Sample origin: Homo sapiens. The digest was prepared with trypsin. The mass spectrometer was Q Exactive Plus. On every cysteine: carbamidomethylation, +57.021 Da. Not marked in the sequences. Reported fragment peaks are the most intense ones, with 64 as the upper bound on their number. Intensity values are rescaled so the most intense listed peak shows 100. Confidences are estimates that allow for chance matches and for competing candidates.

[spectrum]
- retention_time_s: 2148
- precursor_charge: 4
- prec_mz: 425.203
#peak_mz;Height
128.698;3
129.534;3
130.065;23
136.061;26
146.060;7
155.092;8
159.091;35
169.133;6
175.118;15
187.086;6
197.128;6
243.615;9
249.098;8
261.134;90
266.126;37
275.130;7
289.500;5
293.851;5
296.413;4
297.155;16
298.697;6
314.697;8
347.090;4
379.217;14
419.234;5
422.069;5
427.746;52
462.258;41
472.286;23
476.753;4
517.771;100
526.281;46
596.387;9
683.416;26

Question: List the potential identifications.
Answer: HQPWQS(+79.97)PERPLSR (0.99)

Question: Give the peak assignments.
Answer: y1 175.12; y4 472.29; y5^2 314.70; y6^2 379.22; y7^2 427.75; b2 266.13; b4^2 275.13; y7-17^2 419.23; y8-98^2 462.26; y9-98^2 526.28; b2-17 249.10; immonium W 159.09

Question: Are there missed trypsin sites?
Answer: None.

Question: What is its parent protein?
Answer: Zinc phosphodiesterase ELAC protein 2 (ELAC2, Q9BQ52), residues 194 to 206.

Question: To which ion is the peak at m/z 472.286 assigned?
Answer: That peak, m/z 472.286, is y4: the last 4 residues (PLSR), charge 1+.

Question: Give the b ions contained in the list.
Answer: b2 and b4.